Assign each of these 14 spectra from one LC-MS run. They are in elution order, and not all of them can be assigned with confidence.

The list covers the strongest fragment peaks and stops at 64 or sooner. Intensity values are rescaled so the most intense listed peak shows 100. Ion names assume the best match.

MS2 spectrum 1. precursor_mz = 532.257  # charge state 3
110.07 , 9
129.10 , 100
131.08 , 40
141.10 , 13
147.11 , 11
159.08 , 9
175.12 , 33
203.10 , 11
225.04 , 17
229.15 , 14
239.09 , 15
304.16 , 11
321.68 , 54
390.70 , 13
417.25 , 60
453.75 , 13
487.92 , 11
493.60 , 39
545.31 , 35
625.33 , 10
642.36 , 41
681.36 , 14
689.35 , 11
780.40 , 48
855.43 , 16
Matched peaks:
y1: 175.12
y2: 304.16
y3: 417.25
y4: 545.31
y5: 642.36
y5²⁺: 321.68
y5-NH3: 625.33
b6-H2O: 681.36
b8-H3PO4: 855.43
Possible sequences:
1) TKRPESSS(ph)PQLER, 0.40
2) TKRPES(ph)SSPQLER, 0.20
3) T(ph)KRPESSSPQLER, 0.15
4) TKRPESS(ph)SPQLER, 0.10
Precursor neutral mass: 1593.749 Da

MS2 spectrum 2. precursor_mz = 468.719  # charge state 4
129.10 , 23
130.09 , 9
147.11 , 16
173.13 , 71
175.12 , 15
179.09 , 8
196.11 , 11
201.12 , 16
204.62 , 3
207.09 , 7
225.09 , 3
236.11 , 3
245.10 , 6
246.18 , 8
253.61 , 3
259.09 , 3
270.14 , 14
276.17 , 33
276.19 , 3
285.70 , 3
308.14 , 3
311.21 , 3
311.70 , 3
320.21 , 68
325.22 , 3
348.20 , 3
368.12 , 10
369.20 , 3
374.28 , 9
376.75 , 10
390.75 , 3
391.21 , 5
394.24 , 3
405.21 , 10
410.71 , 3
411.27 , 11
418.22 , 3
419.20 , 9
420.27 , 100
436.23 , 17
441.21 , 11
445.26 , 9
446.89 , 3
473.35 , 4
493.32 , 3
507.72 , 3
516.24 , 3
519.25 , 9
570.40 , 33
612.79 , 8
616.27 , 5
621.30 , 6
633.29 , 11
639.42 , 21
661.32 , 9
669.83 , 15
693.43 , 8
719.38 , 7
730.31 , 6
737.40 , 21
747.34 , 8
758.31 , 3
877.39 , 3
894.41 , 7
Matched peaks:
y1: 175.12
y2: 276.17
y3: 405.21
y4: 519.25
y5: 633.29
y6: 747.34
y7: 894.41
y8²⁺: 516.24
y10²⁺: 621.30
y11²⁺: 669.83
y11³⁺: 446.89
y5-NH3: 616.27
y6-NH3: 730.31
y7-NH3: 877.39
y8-NH3²⁺: 507.72
y10-NH3²⁺: 612.79
y11-NH3²⁺: 661.32
b4-H3PO4: 436.23
b4-NH3²⁺: 259.09
internal-PLH: 348.20
internal-HPPL: 445.26
Possible sequences:
1) KTS(ph)HPPLHFNNNETR, 0.50
2) KT(ph)SHPPLHFNNNETR, 0.45
Precursor neutral mass: 1870.847 Da

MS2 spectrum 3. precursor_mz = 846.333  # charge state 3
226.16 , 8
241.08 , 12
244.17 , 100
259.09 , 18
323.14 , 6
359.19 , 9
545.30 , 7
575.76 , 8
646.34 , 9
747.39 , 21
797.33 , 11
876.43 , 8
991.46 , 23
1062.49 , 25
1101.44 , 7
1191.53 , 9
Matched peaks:
y2: 244.17
y3: 359.19
y5: 545.30
y6: 646.34
y7: 747.39
y8: 876.43
y9: 991.46
y10: 1062.49
y11: 1191.53
y2-H2O: 226.16
internal-EE-H2O: 241.08
internal-EE: 259.09
Possible sequences:
1) EAAS(ph)PKQS(ph)EEEEADETTSVDPK, 0.90
Molecular formula: C96H155N25O51P2
Explained intensity: 89%
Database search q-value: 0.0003
Precursor neutral mass: 2535.977 Da

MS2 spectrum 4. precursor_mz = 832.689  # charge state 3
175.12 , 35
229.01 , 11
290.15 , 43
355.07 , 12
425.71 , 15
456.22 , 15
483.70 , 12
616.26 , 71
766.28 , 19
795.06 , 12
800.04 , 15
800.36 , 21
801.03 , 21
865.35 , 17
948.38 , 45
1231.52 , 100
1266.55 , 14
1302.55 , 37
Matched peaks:
y1: 175.12
y2: 290.15
y10: 1231.52
y10²⁺: 616.26
y11: 1302.55
b6: 766.28
b7: 865.35
b8²⁺: 483.70
b4-H3PO4: 456.22
b8-H2O: 948.38
precursor-H3PO4³⁺: 800.04
Possible sequences:
1) REST(ph)PDVTVEAPEDENKNDDR, 0.65
2) RES(ph)TPDVTVEAPEDENKNDDR, 0.25
Precursor neutral mass: 2495.045 Da

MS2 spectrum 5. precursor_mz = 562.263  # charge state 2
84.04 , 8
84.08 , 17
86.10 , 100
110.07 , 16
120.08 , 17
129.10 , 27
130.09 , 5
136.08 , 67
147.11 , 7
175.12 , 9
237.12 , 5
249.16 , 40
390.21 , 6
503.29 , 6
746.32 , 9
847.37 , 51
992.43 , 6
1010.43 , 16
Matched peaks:
y1: 175.12
y3: 390.21
y4: 503.29
y5: 746.32
y6: 847.37
y7: 1010.43
y7-H2O: 992.43
a2: 249.16
Q-NH3 immonium: 84.04
L/I immonium: 86.10
Y immonium: 136.08
Possible sequences:
1) IYTY(ph)IQSR, 0.99
Molecular formula: C48H75N12O17P
Explained intensity: 77%
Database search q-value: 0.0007
Precursor neutral mass: 1122.511 Da

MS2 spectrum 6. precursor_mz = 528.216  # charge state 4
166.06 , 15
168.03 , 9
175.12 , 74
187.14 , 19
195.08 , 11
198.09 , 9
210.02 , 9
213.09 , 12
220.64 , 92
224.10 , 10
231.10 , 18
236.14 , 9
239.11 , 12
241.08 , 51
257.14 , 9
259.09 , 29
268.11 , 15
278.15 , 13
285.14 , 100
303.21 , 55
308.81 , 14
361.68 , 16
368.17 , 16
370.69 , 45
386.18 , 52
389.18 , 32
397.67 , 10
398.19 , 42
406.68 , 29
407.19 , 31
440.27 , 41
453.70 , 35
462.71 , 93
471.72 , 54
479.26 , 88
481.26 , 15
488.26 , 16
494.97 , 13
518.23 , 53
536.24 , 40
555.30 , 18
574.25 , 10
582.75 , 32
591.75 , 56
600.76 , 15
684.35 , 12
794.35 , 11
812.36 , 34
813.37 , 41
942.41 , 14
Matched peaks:
y1: 175.12
y2: 303.21
y3: 440.27
y3²⁺: 220.64
y4: 555.30
y4²⁺: 278.15
y5: 684.35
y6: 813.37
y6²⁺: 407.19
y7: 942.41
y7²⁺: 471.72
y8²⁺: 536.24
y9²⁺: 600.76
b2: 285.14
b3: 386.18
y6-H2O²⁺: 398.19
y7-H2O²⁺: 462.71
y9-H2O²⁺: 591.75
b3-H2O: 368.17
b4-H2O: 481.26
b7-H3PO4: 812.36
b7-H3PO4²⁺: 406.68
a2: 257.14
internal-EE-CO: 231.10
internal-HT: 239.11
internal-EE-H2O: 241.08
internal-EE: 259.09
Possible sequences:
1) FHTLES(ph)DEEEEEDHKR, 0.95
Molecular formula: C84H125N24O38P
Explained intensity: 68%
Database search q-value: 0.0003
Precursor neutral mass: 2108.835 Da

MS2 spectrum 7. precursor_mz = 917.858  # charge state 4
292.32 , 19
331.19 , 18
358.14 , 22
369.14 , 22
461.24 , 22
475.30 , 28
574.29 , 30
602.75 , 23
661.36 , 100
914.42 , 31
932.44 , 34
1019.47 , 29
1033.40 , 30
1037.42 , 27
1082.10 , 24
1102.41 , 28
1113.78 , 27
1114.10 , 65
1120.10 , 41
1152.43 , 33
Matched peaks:
y4: 475.30
y6: 661.36
y6²⁺: 331.19
y11²⁺: 602.75
y28³⁺: 1114.10
y9-H3PO4: 932.44
Possible sequences:
1) TLNDQETFC(cam)HEEEEDEDQTNSSS(ph)SDGEATKR, 0.15
2) TLNDQETFC(cam)HEEEEDEDQTNSS(ph)SSDGEATKR, 0.10
3) TLNDQETFC(cam)HEEEEDEDQTNS(ph)SSSDGEATKR, 0.10
4) TLNDQETFC(cam)HEEEEDEDQTNSSSS(ph)DGEATKR, 0.10
5) anything else, 0.55
Precursor neutral mass: 3667.403 Da

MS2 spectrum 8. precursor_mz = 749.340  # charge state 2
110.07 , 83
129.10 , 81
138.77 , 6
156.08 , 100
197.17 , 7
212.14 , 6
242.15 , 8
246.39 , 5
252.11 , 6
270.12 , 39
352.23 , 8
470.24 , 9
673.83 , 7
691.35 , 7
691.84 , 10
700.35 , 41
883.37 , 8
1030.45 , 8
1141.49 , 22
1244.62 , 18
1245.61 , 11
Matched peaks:
y1: 156.08
y2: 270.12
y4: 470.24
y2-H2O: 252.11
y9-H3PO4: 1030.45
b3-H2O: 352.23
b11-H3PO4: 1244.62
precursor-H3PO4²⁺: 700.35
internal-IQ: 242.15
H immonium: 110.07
Possible sequences:
1) KIQFNS(ph)TESLNH, 0.55
2) KIQFNST(ph)ESLNH, 0.30
3) anything else, 0.15
Precursor neutral mass: 1496.665 Da

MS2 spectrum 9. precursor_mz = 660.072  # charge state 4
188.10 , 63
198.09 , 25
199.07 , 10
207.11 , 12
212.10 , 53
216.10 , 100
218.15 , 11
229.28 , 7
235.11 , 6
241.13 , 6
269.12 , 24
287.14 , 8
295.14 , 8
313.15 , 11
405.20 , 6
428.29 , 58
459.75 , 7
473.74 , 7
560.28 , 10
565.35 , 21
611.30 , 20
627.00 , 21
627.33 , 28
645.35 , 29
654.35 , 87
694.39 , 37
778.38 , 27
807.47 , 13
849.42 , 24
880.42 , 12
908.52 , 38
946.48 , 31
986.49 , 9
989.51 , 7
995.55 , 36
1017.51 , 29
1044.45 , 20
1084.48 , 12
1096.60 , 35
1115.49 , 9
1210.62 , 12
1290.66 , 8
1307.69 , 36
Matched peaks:
y2: 218.15
y4: 428.29
y5: 565.35
y6: 694.39
y7: 807.47
y8: 908.52
y9: 995.55
y10: 1096.60
y12: 1307.69
y12²⁺: 654.35
b2: 216.10
b3: 287.14
y12-NH3: 1290.66
y12-H2O²⁺: 645.35
b2-H2O: 198.09
b2-NH3: 199.07
b3-H2O: 269.12
b8-H2O²⁺: 405.20
a2: 188.10
internal-PN: 212.10
internal-PNT-H2O: 295.14
internal-PNT: 313.15
Possible sequences:
1) NTAGTERPPAS(ph)PAPNTSTIEHPLAK, 0.80
2) NTAGT(ph)ERPPASPAPNTSTIEHPLAK, 0.10
Precursor neutral mass: 2636.259 Da

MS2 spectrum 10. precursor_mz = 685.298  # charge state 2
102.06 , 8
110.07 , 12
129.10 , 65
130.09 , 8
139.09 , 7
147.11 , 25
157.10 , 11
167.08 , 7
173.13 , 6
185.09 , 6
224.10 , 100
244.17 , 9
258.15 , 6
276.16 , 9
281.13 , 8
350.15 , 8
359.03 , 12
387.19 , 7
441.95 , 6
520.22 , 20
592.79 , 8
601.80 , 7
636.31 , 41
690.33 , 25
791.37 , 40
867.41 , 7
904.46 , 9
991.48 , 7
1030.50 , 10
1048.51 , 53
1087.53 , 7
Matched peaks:
y1: 147.11
y2: 276.16
y4: 520.22
y6: 690.33
y7: 791.37
y8: 904.46
y9: 991.48
y10: 1048.51
y12²⁺: 601.80
y1-H2O: 129.10
y1-NH3: 130.09
y2-H2O: 258.15
y3-H2O: 387.19
y10-H2O: 1030.50
y11-H2O: 1087.53
y12-H2O²⁺: 592.79
b2-H3PO4: 167.08
b3-H3PO4: 224.10
b4-H3PO4: 281.13
b10-H3PO4: 867.41
precursor-H3PO4²⁺: 636.31
E immonium: 102.06
Possible sequences:
1) S(ph)PGGSITGLDEEK, 0.99
Molecular formula: C53H89N14O26P
Explained intensity: 86%
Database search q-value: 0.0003
Precursor neutral mass: 1368.581 Da

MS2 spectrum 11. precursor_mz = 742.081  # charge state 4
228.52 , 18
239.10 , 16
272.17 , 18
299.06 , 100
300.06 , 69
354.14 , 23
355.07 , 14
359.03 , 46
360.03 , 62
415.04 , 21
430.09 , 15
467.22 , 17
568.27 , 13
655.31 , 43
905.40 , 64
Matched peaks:
y4: 568.27
y5: 655.31
y7: 905.40
b3: 354.14
b4: 467.22
Possible sequences:
1) SEHIY(ph)DEPIHRTSTTNVYSSTYER, 0.35
2) SEHIYDEPIHRTS(ph)TTNVYSSTYER, 0.05
3) anything else, 0.60
Precursor neutral mass: 2964.295 Da

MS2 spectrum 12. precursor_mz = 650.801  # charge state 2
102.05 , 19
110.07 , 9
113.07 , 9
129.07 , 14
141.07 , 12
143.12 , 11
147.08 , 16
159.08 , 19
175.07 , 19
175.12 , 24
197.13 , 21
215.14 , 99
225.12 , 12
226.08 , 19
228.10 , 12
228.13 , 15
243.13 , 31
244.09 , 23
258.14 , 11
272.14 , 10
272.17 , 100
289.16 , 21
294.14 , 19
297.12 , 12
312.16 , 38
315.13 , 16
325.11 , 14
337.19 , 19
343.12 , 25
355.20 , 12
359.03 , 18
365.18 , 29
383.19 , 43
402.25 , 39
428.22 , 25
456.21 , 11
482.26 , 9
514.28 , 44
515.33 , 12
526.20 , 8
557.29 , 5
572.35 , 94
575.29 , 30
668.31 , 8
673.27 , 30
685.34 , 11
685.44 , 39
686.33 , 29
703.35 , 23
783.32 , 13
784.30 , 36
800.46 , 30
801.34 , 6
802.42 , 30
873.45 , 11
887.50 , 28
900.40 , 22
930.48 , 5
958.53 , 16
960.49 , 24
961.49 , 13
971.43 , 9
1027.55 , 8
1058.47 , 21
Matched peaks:
y1: 175.12
y2: 272.17
y4: 526.20
y5: 673.27
y7: 900.40
y8: 971.43
y9: 1058.47
b2: 243.13
y4-H3PO4: 428.22
y5-H3PO4: 575.29
y6-H3PO4: 703.35
y6-H2O: 783.32
y6-NH3: 784.30
y7-H3PO4: 802.42
y8-H3PO4: 873.45
y9-H3PO4: 960.49
b2-H2O: 225.12
b3-H2O: 312.16
b4-H2O: 383.19
b5-H2O: 482.26
a1: 102.05
a2: 215.14
internal-SA-H2O: 141.07
internal-SA: 159.08
internal-VQ: 228.13
internal-SAV: 258.14
Possible sequences:
1) ELSAVQFSS(ph)PR, 0.90
2) ELSAVQFS(ph)SPR, 0.10
Molecular formula: C53H86N15O21P
Explained intensity: 49%
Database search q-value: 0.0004
Precursor neutral mass: 1299.587 Da

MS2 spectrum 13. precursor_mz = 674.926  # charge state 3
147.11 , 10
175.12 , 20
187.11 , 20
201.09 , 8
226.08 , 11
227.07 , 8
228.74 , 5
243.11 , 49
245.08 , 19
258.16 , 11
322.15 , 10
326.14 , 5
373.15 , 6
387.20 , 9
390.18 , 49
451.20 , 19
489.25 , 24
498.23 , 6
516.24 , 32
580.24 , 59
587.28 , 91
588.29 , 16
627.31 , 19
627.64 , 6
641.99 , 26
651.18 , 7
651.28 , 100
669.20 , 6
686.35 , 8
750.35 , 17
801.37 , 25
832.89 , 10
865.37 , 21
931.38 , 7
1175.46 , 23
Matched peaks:
y1: 175.12
y2: 322.15
y3: 451.20
y4: 580.24
y5: 651.28
y6: 750.35
y7: 865.37
b2: 243.11
b3: 390.18
b4: 489.25
y2-CH4SO: 258.16
y3-CH4SO: 387.20
y4-CH4SO: 516.24
y5-CH4SO: 587.28
y6-CH4SO: 686.35
y7-CH4SO: 801.37
b2-NH3: 226.08
b3-NH3: 373.15
b8-H3PO4: 931.38
b10-H3PO4: 1175.46
internal-AE: 201.09
internal-DE-H2O: 227.07
internal-DE: 245.08
Possible sequences:
1) NQFVES(ph)DEEDVAEEM(ox)R, 0.99
Molecular formula: C78H120N21O38PS
Explained intensity: 82%
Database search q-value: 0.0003
Precursor neutral mass: 2021.756 Da

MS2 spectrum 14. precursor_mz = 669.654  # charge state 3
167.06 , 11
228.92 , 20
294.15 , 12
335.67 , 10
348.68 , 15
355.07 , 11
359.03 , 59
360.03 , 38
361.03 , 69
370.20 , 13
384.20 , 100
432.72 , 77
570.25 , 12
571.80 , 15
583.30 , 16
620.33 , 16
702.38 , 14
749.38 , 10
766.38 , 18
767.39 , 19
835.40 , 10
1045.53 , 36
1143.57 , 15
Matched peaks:
y2: 294.15
y4: 570.25
y6: 766.38
b6²⁺: 335.67
b7: 767.39
b7²⁺: 384.20
b8²⁺: 432.72
y6-CH4SO: 702.38
y7-H3PO4: 835.40
y9-H3PO4: 1045.53
y10-H3PO4²⁺: 571.80
y11-H3PO4²⁺: 620.33
b7-H2O: 749.38
Possible sequences:
1) KFEHGAPPPLS(ph)PVFEM(ox)K, 0.90
Molecular formula: C90H136N21O27PS
Explained intensity: 57%
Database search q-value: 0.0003
Precursor neutral mass: 2005.940 Da

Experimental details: The sample analysed here came from Caenorhabditis elegans. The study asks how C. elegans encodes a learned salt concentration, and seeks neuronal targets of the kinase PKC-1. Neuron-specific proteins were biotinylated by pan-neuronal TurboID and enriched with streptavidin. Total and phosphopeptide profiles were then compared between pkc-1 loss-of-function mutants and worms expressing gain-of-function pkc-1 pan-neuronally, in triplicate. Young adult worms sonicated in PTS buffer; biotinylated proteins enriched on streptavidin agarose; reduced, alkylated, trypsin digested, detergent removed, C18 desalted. Sample conditions: material: whole animals, neuronal proteins labelled by TurboID; genotype: pan-neuronal pkc-1(A160E) gain of function; pan-neuronal TurboID; time: young adult; extract: streptavidin-enriched proteins, phosphopeptides. The proteins had been digested by trypsin. Acquisition details: instrument Q Exactive HF, fragmentation HCD.